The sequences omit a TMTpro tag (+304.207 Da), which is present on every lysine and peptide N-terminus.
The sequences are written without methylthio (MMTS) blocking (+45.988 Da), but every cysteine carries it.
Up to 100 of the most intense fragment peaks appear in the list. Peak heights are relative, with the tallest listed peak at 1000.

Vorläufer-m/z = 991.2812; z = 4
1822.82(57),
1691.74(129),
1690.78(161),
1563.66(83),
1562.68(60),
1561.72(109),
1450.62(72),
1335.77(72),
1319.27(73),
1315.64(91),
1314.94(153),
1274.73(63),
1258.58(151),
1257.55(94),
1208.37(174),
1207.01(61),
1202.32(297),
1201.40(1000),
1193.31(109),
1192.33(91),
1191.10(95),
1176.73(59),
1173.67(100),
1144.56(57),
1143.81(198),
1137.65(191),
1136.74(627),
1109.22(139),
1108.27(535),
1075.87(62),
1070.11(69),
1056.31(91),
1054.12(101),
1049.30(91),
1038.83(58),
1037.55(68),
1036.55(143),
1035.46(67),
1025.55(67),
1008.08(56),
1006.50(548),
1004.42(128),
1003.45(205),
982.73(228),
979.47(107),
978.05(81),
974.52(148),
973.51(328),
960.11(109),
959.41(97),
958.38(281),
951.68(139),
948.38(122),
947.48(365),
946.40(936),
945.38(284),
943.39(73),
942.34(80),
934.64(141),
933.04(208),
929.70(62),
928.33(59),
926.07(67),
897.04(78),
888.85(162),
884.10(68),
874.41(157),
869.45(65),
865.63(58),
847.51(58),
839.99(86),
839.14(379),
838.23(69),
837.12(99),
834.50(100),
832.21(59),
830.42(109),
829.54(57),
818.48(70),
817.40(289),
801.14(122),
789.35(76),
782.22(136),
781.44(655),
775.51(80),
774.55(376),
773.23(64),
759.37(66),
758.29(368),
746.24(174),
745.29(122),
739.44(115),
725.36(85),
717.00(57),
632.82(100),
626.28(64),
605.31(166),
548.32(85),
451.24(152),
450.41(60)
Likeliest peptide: GDINIEGPSM[+15.9949]NIEGPDLNVEGPEGGLKGPK
P(correct): 99%
Other possibilities: n/a
PTMs: oxidation on M10
Precursor error: +0.8 ppm
Cleavages seen: 14 of 29
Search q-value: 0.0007
Protein: Neuroblast differentiation-associated protein AHNAK (AHNAK, Q09666)
Protein's organism: Homo sapiens
Residues the ladder does not order: G1-I5, P8-M10, P15-V19, G21-E23, G24-K27
Annotated peaks:
ion	m/z
y18²⁺	1201.40
b6	946.40
b12²⁺	781.44
y17²⁺	1136.74
y24³⁺	1006.50
y16²⁺	1108.27
y11²⁺ or y19³⁺	839.14
y10²⁺	774.55
y17³⁺	758.29
b6 iso1	947.48
b5	817.40
b7	1003.45
b19²⁺	1143.81
y3	605.31
b13	1690.78
y20²⁺	1314.94
y1	451.24
b13 iso1	1691.74
b7 iso1	1004.42
y18³⁺	801.14
b12	1561.72
y7²⁺	632.82
y19²⁺	1257.55
y25³⁺	1049.30
y2	548.32
b5 iso1	818.48
b12 iso1	1562.68

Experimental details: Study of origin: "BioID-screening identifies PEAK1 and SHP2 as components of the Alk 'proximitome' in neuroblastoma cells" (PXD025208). The material is from Homo sapiens. Sample conditions: strain: neuroblastoma cell line expressing inducible ALK-BirA*; material: cells; extract: streptavidin pull-down of biotinylated proteins. The peptides come from proteins digested with trypsin. MS instrument: Orbitrap Fusion Lumos | fragmentation: CID. Expect fragment mass errors of up to 0.5 m/z.